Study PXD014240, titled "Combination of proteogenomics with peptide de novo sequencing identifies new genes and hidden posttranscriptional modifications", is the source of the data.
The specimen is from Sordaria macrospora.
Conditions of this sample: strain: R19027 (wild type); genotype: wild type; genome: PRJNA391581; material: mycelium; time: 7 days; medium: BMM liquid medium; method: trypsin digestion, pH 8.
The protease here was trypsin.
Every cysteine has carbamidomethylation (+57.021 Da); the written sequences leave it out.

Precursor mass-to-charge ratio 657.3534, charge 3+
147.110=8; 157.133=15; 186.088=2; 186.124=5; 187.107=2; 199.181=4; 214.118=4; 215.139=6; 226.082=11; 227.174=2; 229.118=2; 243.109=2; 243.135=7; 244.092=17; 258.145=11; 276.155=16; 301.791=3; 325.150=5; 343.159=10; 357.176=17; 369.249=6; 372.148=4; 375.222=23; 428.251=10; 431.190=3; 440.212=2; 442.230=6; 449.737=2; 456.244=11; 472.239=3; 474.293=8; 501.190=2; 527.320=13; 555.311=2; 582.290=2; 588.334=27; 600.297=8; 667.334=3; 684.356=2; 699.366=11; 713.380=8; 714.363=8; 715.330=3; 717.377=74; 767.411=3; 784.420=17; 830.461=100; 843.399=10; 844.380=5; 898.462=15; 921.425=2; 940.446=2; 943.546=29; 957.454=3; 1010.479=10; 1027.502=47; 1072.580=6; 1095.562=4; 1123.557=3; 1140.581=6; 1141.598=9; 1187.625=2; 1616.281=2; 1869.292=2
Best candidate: ALKDVEGANELLENVVEK (confidence 0.99)
Modifications: none | Calculated monoisotopic mass: 1969.0368 Da | Matched intensity: 85% | Bond coverage: 12 of 17 | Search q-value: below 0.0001 | Organism: Sordaria macrospora | Order taken from the database: A1-D4, E6-G7, E17-K18
Explained peaks: y(2)+ at 276.155, y(3)+ at 375.222, y(4)+ at 474.293, y(5)+ at 588.334, y(6)+ at 717.377, y(7)+ at 830.461, y(8)+ at 943.546, y(9)+ at 1072.580, b(4)+ at 428.251, b(5)+ at 527.320, b(7)+ at 713.380, b(8)+ at 784.420, b(9)+ at 898.462, b(9)++ at 449.737, b(10)+ at 1027.502, b(11)+ at 1140.581, y(2)-H2O+ at 258.145, y(6)-H2O+ at 699.366, b(10)-NH3+ at 1010.479, b(11)-NH3+ at 1123.557, a(2)+ at 157.133, int AN at 186.088, int NV-CO at 186.124, int LL-CO at 199.181, int NV at 214.118, int EL-CO at 215.139, int NE-H2O at 226.082, int LL at 227.174, int VE at 229.118, int GAN at 243.109, int EL at 243.135, int NE at 244.092, int ENV-H2O at 325.150, int ENV at 343.159, int NEL at 357.176, int EGAN at 372.148, int ENVV at 442.230, int LENV at 456.244, int KDVE at 472.239